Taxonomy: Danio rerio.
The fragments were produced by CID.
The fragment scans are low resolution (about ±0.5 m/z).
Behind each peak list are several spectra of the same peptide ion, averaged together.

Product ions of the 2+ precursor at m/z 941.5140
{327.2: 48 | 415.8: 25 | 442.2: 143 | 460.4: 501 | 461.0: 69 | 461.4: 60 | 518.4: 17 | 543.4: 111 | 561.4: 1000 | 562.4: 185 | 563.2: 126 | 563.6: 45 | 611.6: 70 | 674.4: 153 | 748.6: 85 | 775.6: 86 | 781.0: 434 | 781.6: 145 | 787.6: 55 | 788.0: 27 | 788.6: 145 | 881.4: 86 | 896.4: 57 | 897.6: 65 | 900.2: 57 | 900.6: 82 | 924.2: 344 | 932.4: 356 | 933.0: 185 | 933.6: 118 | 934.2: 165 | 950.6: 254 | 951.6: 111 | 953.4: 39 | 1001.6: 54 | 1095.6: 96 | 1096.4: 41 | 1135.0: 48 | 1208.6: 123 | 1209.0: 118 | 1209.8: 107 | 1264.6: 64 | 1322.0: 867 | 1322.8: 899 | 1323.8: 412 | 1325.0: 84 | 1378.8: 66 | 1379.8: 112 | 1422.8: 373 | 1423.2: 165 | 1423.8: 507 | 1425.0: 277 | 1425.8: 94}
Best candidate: E[Glu->pyro-Glu]PLPSLEAIYLITPTDK
Certainty: 0.90
Elemental formula: C88H140N18O27; Backbone bonds with an ion: 7 of 16
Marked peaks: {"442.2": "y4-H2O", "460.4": "y4", "543.4": "y5-H2O", "561.4": "y5", "562.4": "y5 iso1", "674.4": "y6", "748.6": "b7", "781.0": "y14^2", "787.6": "y7", "950.6": "y8", "951.6": "y8 iso1", "1095.6": "b10", "1096.4": "b10 iso1", "1208.6": "b11", "1322.0": "b12", "1322.8": "b12 iso1", "1422.8": "b13"}